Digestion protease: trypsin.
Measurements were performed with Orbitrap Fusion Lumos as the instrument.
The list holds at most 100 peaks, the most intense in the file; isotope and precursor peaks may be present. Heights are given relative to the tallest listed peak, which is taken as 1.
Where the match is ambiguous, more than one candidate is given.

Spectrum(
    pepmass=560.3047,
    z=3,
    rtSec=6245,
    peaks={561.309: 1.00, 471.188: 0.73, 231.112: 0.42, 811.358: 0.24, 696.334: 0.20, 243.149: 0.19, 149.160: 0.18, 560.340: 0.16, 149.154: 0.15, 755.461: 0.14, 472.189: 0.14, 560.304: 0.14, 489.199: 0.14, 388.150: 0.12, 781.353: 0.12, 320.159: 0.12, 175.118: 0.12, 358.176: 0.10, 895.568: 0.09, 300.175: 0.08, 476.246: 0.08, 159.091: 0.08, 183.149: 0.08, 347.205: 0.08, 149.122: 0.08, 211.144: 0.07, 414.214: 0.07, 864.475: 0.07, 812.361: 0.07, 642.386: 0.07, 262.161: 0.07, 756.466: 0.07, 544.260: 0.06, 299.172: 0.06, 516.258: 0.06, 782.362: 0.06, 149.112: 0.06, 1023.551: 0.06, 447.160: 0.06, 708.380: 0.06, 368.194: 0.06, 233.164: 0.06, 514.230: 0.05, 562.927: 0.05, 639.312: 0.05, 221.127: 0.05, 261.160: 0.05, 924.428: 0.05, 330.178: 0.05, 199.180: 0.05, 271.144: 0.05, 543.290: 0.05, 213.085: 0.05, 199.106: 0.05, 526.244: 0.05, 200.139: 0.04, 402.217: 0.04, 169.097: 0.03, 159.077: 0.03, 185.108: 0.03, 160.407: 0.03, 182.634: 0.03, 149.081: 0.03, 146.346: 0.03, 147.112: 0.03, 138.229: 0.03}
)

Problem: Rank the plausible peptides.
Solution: KALIDTLLDGYETAR (near certain, 99%)

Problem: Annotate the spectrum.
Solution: y7 (811.36); y6 (696.33); b7 (755.46); parent+++ (560.30); y5++ (320.16); y1 (175.12); y4 (476.25); y3 (347.21); y7 13C (812.36); b6 (642.39); b5-H2O++ (262.16); b7 13C (756.47); b13-H2O++ (708.38); y5 (639.31); y8 (924.43); y3-NH3 (330.18); b2 (200.14)

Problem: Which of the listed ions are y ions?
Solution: y1, y3, y4, y5, y6, y7 and y8.